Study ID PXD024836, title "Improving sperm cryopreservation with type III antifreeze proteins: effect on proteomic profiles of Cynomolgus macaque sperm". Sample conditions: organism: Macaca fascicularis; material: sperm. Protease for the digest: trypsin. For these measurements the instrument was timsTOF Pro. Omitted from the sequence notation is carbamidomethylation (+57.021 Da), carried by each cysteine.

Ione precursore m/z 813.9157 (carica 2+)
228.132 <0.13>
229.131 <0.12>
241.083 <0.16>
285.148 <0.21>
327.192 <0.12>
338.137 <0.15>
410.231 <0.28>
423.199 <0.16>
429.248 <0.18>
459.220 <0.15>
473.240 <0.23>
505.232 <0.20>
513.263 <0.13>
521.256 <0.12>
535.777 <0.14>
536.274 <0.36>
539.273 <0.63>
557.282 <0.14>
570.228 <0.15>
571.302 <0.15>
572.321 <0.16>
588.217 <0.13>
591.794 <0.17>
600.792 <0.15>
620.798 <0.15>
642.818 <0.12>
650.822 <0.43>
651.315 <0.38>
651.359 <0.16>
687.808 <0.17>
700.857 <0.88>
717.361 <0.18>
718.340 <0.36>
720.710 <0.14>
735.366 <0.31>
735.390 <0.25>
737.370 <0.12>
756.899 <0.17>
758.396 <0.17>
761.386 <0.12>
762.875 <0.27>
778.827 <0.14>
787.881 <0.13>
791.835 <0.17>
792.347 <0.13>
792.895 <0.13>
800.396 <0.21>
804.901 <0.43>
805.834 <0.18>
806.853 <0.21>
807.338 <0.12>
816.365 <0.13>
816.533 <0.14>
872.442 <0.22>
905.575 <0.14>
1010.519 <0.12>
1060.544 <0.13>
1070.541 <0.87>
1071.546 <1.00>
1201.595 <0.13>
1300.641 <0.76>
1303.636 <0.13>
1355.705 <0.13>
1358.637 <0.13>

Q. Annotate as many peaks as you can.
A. 572.321 [y4], 735.390 [y5 +Y], 872.442 [y6 +H], 1070.541 [y8 +PT], 535.777 [y8^2], 1300.641 [y10 +TE], 650.822 [y10^2], 756.899 [y12^2 +LV], 228.132 [b2 +NL], 557.282 [b5 +VTE], 591.794 [y9-NH3^2], 410.231 [b4-H2O], 539.273 [b5-H2O], 737.370 [b7-H2O], 718.340 [b12-NH3^2], 804.901 [prec-H2O^2], 1071.546 [y8 iso1]

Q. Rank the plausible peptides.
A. NLVTEPTHYFIHR, confident

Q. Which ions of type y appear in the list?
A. y4, y5, y6, y8, y10 and y12.

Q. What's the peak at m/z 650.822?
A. The peak at m/z 650.822 belongs to y10^2, i.e. the last 10 residues (TEPTHYFIHR), charge 2+.

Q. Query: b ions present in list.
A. b2 and b5.

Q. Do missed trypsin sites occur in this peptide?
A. Zero missed sites.